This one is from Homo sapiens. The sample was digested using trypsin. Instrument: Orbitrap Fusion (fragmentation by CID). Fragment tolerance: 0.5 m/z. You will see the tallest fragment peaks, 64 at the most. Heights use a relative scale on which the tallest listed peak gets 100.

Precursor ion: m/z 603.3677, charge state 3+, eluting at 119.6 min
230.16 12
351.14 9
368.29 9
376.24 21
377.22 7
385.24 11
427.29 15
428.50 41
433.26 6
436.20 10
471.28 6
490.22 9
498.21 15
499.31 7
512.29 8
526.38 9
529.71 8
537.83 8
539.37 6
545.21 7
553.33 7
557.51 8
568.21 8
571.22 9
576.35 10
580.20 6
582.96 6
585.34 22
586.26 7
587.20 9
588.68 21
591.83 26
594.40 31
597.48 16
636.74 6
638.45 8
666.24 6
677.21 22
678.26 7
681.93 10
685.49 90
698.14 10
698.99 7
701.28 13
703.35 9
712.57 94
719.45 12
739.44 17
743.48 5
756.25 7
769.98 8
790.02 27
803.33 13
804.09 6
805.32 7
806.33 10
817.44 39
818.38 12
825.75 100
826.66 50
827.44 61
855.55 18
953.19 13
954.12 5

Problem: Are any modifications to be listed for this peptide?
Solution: Yes, the peptide bears a TMT 6/10/11-plex tag on the N-terminus and a TMT 6/10/11-plex tag on K8.

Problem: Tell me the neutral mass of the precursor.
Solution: 1807.081 Da, found by subtracting 1.00728 from the m/z and multiplying the difference by 3.

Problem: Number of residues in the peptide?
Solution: Residues: 11.

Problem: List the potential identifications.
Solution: [TMT6plex]-TFQAFELK[TMT6plex]PLR (prob. 95%)

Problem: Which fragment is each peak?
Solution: y3 at 385.24 | y5²⁺ at 428.50 | precursor-H2O³⁺ at 597.48 | b4 at 677.21 | b4 iso1 at 678.26 | b8-H2O²⁺ at 703.35 | b8²⁺ at 712.57 | y10²⁺ at 739.44 | b5-H2O at 806.33 | b10²⁺ at 817.44 | y5 at 855.55 | b6 at 953.19 | b6 iso1 at 954.12

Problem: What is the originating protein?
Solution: Zinc finger C3H1 domain-containing protein (ZFC3H1, O60293), residues 295 to 305.

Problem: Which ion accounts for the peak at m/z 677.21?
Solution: The peak at m/z 677.21 is assigned to b4, which represents the first 4 residues (TFQA), charge 1+.

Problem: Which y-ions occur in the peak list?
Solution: y3, y5 and y10.

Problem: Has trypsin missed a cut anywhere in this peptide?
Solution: Zero missed sites.